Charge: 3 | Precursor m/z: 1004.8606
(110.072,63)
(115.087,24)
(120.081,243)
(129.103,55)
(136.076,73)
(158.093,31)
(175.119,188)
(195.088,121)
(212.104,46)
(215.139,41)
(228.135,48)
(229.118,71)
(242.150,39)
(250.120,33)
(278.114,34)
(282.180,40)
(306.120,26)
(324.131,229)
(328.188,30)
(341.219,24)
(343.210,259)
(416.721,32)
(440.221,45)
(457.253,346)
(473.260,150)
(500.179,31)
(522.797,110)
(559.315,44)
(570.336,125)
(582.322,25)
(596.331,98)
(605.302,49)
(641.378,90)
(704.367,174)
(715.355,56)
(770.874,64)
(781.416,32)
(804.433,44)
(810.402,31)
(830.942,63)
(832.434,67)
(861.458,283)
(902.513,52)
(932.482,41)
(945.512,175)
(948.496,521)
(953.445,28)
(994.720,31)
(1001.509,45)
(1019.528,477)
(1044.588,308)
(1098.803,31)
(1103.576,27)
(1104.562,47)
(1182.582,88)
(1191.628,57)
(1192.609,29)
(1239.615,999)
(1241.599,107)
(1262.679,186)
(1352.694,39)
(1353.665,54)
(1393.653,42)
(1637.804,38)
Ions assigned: 175.119 = y1 +R, 343.210 = y3 +PA, 457.253 = y4 +N, 570.336 = y5 +I, 641.378 = y6 +A, 804.433 = y7 +Y, 861.458 = y8 +G, 948.496 = y9 +S, 1019.528 = y10 +A, 1182.582 = y11 +Y, 1239.615 = y12 +G, 1352.694 = y13 +I, 1637.804 = y16 +GNN, 195.088 = b2 +GH, 324.131 = b3 +E, 605.302 = b6 +PLA, 704.367 = b7 +V, 832.434 = b9 +GA, 416.721 = b9++, 945.512 = b10 +L, 473.260 = b10++, 1044.588 = b11 +V, 522.797 = b11++, 596.331 = b12++ +F, 1262.679 = b13 +A, 830.942 = b17++, 158.093 = y1-NH3, 440.221 = y4-NH3, 1001.509 = y10-H2O, 810.402 = y16-H2O++, 306.120 = b3-H2O, 212.104 = internal NP, 228.135 = internal NI, 242.150 = internal GAL, 282.180 = internal PLA, 341.219 = internal LAVG, 110.072 = immonium H, 120.081 = immonium F, 136.076 = immonium Y
Putative peptide: GHEPLAVGALVFAIGNNIGYASGYAINPAR 99%
Modified residues: none | Formula: C137H210N38O39 | Mass error: -0.6 ppm | Intensity explained: 85% | Bonds covered: 22 of 29 | Organism: Trypanosoma brucei | Measured neutral mass: 3011.560 Da | Order taken from the database: G1-H2, P4-A6, G8-A9, G15-N17, P28-A29

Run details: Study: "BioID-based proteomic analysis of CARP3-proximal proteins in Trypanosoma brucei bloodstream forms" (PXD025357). The sample was prepared from Trypanosoma brucei. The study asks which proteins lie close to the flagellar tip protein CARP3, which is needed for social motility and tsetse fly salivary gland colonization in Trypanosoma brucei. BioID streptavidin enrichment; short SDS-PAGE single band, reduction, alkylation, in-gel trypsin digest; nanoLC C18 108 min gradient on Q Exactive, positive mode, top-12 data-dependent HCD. Conditions of this sample: material: cells; time: bloodstream form. The proteins had been digested by trypsin. Instrument for these spectra: Q Exactive. Where isotope peaks gave a fragment's charge, it was converted to its singly charged m/z.